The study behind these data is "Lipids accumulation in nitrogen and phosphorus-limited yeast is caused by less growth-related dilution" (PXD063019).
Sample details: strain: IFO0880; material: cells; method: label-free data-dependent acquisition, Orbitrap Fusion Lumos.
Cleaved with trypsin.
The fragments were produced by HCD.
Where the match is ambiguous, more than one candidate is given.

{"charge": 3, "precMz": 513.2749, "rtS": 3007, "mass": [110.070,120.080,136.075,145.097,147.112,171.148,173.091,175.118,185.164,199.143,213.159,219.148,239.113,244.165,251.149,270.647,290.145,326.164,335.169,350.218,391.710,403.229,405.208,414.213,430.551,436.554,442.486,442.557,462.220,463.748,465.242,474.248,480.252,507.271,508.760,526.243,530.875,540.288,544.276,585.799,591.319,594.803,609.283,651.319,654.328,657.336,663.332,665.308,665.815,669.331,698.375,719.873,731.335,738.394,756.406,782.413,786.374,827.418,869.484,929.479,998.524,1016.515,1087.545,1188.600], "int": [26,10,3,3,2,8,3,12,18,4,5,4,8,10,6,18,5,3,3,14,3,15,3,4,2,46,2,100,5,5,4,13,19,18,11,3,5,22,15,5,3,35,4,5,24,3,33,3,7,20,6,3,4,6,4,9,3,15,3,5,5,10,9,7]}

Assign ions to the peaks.
110.070 immonium H; 120.080 immonium F; 145.097 int TA-28; 173.091 int TA; 175.118 y1; 185.164 a2; 213.159 b2; 239.113 int HT; 251.149 int LH; 270.647 y4^2; 290.145 y2; 326.164 y5-18^2; 335.169 y5^2; 350.218 b3; 391.710 y6^2; 403.229 y3; 442.557 y11^3; 465.242 y7^2; 480.252 y12^3; 507.271 p-18^3; 508.760 y8^2; 540.288 y4; 544.276 y9^2; 585.799 y10-18^2; 591.319 b6-18; 594.803 y10^2; 651.319 y5-18; 654.328 y11-18^2; 663.332 y11^2; 669.331 y5; 719.873 y12^2; 738.394 b7-18; 756.406 b7; 782.413 y6; 869.484 b8; 929.479 y7; 998.524 b9; 1016.515 y8; 1087.545 y9; 1188.600 y10

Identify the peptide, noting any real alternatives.
VLHTASFLEHIDR
Match probability: 99%